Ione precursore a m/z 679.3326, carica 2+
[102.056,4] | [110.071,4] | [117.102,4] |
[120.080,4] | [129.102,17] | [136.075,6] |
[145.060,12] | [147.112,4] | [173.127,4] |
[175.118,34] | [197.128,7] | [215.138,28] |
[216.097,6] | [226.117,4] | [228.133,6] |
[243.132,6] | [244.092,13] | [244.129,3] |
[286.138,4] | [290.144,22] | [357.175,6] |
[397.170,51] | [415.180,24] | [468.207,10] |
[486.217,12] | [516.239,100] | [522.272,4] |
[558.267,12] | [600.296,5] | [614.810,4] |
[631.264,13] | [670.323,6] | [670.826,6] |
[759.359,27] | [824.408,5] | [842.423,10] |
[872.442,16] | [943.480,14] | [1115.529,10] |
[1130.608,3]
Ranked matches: {"ELD[Carbamidomethyl]AIKDPEDR": "probable"}
Modifications: carbamidomethylation on D3; Formula: C56H92N16O23; Error: -1.1 ppm; Explained intensity: 84%; Cleavages seen: 9 of 10; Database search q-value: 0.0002; Species: Phaeodactylum tricornutum; Measured neutral mass: 1356.651 Da; Order not shown by the fragments: P8-E9
Fragment assignments: 175.118 y(1)+ | 290.144 y(2)+ | 516.239 y(4)+ | 631.264 y(5)+ | 759.359 y(6)+ | 872.442 y(7)+ | 943.480 y(8)+ | 1115.529 y(9)+ | 558.267 y(9)++ | 614.810 y(10)++ | 243.132 b(2)+ | 415.180 b(3)+ | 486.217 b(4)+ | 842.423 b(7)+ | 397.170 b(3)-H2O+ | 468.207 b(4)-H2O+ | 824.408 b(7)-H2O+ | 102.056 a(1)+ | 215.138 a(2)+ | 670.323 precursor-H2O++ | 216.097 D[Carbamidomethyl]A-CO internal | 244.092 D[Carbamidomethyl]A internal | 244.129 KD internal | 286.138 LD[Carbamidomethyl] internal | 357.175 LD[Carbamidomethyl]A internal | 670.826 precursor-H2O++ isotope

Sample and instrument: The sample was obtained from Phaeodactylum tricornutum. Experimental condition: material: cells. Protease for the digest: trypsin. For these measurements the instrument was Q Exactive Plus.